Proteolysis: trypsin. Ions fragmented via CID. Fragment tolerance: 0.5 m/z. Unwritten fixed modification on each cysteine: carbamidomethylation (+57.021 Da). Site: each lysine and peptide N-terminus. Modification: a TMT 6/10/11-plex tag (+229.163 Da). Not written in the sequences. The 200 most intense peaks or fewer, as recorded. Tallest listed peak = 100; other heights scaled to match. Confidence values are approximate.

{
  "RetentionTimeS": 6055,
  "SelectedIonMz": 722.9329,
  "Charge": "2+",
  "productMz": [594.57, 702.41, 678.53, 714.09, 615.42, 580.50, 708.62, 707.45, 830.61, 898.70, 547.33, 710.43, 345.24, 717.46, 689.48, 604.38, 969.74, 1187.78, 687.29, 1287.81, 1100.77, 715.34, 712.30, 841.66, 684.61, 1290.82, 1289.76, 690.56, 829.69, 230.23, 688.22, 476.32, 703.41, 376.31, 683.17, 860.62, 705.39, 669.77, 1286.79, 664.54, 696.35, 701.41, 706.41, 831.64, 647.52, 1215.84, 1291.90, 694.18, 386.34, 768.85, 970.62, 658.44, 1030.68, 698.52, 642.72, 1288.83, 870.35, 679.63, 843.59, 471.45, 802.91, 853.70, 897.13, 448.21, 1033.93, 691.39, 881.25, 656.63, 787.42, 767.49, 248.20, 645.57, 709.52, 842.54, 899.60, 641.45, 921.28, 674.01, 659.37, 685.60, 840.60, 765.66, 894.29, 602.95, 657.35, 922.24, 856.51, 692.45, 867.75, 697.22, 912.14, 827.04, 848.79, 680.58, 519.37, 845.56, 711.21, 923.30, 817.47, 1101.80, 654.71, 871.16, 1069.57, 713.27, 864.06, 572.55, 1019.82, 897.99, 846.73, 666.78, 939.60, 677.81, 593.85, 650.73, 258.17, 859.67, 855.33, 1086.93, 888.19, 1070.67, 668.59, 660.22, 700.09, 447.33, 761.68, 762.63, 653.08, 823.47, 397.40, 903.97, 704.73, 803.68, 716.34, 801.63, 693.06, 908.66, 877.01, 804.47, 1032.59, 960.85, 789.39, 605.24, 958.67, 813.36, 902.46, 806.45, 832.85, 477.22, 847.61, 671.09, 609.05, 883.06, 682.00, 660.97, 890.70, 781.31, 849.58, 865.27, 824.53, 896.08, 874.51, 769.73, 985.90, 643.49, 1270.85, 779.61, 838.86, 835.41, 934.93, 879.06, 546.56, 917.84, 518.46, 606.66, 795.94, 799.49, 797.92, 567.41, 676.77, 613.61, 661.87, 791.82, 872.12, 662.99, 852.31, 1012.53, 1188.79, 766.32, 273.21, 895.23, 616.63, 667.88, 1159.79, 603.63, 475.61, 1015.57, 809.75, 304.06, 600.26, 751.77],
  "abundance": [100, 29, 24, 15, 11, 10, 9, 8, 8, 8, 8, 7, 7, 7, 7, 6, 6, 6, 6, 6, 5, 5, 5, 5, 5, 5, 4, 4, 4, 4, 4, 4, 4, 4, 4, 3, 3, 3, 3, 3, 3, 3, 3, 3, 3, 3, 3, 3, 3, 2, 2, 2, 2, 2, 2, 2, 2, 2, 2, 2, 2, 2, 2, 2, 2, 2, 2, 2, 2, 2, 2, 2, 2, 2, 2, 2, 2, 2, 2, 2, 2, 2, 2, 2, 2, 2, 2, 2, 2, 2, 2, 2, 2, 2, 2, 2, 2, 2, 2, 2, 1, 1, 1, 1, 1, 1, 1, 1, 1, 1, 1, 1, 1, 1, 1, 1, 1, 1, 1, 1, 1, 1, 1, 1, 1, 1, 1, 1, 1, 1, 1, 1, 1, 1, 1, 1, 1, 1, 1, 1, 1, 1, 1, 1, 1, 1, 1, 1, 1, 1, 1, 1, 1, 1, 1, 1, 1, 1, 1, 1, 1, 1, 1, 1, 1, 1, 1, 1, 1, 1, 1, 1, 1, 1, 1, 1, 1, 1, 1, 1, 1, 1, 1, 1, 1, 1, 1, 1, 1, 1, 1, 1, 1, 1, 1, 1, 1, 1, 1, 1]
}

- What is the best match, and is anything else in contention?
  DMAGLLKPAA (prob. 0.99)

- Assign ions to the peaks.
  615.42	y4
841.66	y6
898.70	y7
969.74	y8
1100.77	y9
345.24	b1
476.32	b2
547.33	b3
604.38	b4
717.46	b5
830.61	b6
1187.78	b7
594.57	b7(2+)
678.53	b9(2+)
689.48	a5
714.09	parent-H2O(2+)
477.22	b2 isotope
605.24	b4 isotope
831.64	b6 isotope
842.54	y6 isotope
899.60	y7 isotope
970.62	y8 isotope
1101.80	y9 isotope
1188.79	b7 isotope

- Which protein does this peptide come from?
  Pyruvate carboxylase, mitochondrial (Pc, Q05920), residues 742 to 751; it is shared, with other genes numbering 1.

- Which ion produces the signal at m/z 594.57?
  For m/z 594.57, the assignment is b7(2+): the first 7 residues (DMAGLLK), charge 2+.